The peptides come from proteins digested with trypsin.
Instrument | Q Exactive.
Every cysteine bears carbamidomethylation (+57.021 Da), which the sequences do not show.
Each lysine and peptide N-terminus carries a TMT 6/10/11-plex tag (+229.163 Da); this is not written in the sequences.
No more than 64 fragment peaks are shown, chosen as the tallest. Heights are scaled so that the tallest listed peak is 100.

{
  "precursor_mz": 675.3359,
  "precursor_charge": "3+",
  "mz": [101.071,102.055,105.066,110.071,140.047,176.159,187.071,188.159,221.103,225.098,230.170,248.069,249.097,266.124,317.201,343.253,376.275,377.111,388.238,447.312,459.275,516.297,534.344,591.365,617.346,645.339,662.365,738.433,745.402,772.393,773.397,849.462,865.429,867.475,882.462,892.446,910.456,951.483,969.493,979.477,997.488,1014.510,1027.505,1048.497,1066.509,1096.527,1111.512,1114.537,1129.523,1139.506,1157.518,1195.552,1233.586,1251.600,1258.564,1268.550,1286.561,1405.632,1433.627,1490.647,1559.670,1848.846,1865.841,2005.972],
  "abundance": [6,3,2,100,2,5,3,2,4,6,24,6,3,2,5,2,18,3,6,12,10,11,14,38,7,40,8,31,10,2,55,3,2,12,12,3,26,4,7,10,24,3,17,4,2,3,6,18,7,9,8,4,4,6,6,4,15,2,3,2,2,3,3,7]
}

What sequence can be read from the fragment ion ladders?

Charge 3+ and m/z 675.3359 put the neutral mass of the precursor at 2022.986 Da.

Reading from the C-terminal end, the y series starts at water plus a proton (19.018):
y1 376.275: +357.257 = K(+229.16)
y2 447.312: +71.037 = A
y3 534.344: +87.032 = S
y4 591.365: +57.021 = G
y5 738.433: +147.068 = F
y6 867.475: +129.042 = E
y7 1027.505: +160.030 = C(+57.02)
y8 1114.537: +87.032 = S
y9 1251.600: +137.063 = H
How far from the last y ion to MH+? 772.39 = a stretch of undetermined residues

The b-ion series, read from the N-terminus, with a start of 1.007 (one proton):
b1 317.201: +316.194 = S with the terminal +229.16
b2 388.238: +71.037 = A
b3 459.275: +71.037 = A
b4 516.297: +57.022 = G
b5 645.339: +129.042 = E
b6 773.397: +128.058 = Q
b7 910.456: +137.059 = H
b8 997.488: +87.032 = S
b9 1157.518: +160.030 = C(+57.02)
b10 1286.561: +129.043 = E
b11 1433.627: +147.066 = F
b12 1490.647: +57.020 = G
Final b -> MH+ less water: 515.34 = a stretch of undetermined residues

Matched to SAAGEQHSCEFGSAK, 2022.983 Da calc.

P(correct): 99%
Matched peaks: 110.071 is immonium H, 773.397 is b6, 645.339 is b5, 591.365 is y4, 738.433 is y5, 910.456 is b7, 230.170 is intact tag, 997.488 is b8, 1114.537 is y8, 376.275 is y1, 1027.505 is y7, 1286.561 is b10, 534.344 is y3, 447.312 is y2, 882.462 is a7, 867.475 is y6, 516.297 is b4, 459.275 is b3, 979.477 is b8-H2O, 745.402 is a6, 1139.506 is b9-H2O, 1157.518 is b9, 1129.523 is a9, 969.493 is a8, 617.346 is a5, 225.098 is internal HS, 1251.600 is y9, 1258.564 is a10, 101.071 is immonium Q, 388.238 is b2, 248.069 is internal SC, 317.201 is b1, 1268.550 is b10-H2O, 1233.586 is y9-H2O, 849.462 is y6-H2O, 892.446 is b7-H2O, 187.071 is internal GE, 102.055 is immonium E, 1433.627 is b11, 1096.527 is y8-H2O, 377.111 is internal SCE, 1559.670 is b13-H2O, 266.124 is internal QH, 1490.647 is b12, 1405.632 is a11